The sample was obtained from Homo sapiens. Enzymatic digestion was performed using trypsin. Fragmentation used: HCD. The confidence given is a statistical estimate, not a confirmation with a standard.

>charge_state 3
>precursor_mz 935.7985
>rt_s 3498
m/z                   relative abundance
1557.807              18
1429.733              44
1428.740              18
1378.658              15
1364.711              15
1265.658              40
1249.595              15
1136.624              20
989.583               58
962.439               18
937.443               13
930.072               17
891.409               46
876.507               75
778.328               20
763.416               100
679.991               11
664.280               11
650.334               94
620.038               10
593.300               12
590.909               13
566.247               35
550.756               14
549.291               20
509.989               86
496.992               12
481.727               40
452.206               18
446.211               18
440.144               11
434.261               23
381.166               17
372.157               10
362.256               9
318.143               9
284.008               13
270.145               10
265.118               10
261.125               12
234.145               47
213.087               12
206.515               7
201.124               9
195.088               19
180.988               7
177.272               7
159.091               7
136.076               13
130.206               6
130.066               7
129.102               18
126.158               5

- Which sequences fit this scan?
  GHWANPDLASSLQYEM(ox)LLLTDSISK
How sure: high

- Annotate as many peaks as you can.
  y1-H2O 129.102 | immonium Y 136.076 | immonium W 159.091 | b2 195.088 | internal SL 201.124 | internal PD 213.087 | y2 234.145 | internal M(ox)L 261.125 | b3 381.166 | y4 434.261 | b8++ 446.211 | b4 452.206 | b9++ 481.727 | y5 549.291 | b5 566.247 | y6 650.334 | y7 763.416 | b7 778.328 | y8 876.507 | b8 891.409 | b9 962.439 | y9 989.583 | y10 1136.624 | b12 1249.595 | y11 1265.658 | y12 1428.740